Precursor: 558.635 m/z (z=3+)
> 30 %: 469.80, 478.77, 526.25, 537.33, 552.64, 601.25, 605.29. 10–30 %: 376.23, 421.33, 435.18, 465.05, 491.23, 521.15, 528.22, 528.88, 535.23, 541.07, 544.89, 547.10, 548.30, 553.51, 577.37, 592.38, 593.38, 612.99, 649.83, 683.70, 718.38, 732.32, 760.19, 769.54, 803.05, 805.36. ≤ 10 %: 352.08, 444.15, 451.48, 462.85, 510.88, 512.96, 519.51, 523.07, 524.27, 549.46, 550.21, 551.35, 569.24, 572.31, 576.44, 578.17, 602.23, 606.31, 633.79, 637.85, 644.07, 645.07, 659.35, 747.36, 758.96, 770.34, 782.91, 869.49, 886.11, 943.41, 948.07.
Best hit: [TMT6plex]-EIEMHSINDK[TMT6plex]
Assignment confidence: confident, 99%
Lower-ranked matches: none
PTMs: a TMT 6/10/11-plex tag on the N-terminus and a TMT 6/10/11-plex tag on K10 | Elemental formula: C66[13C]8H122N16[15N]2O23S | Bond coverage: 7 of 9 | Protein match: 3-ketodihydrosphingosine reductase (KDSR, Q06136) | Residues: 75-84 | Protein's organism: Homo sapiens
Assigned peaks: 552.64 is precursor-H2O+++, 478.77 is b6++, 605.29 is y3, 537.33 is y7++, 526.25 is b7-H2O++, 469.80 is b6-H2O++, 601.25 is b3, 805.36 is y5, 732.32 is b4, 376.23 is y1, 718.38 is y4, 435.18 is b5++, 491.23 is y2, 535.23 is b7++, 592.38 is b8++, 606.31 is y3 isotope, 602.23 is b3 isotope

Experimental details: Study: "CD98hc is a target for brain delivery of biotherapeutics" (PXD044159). Sample organism: Homo sapiens. The peptides result from digestion with trypsin. Instrument used: Orbitrap Fusion. Fragmentation used: CID. MS2 resolution: low (0.5 m/z tolerance).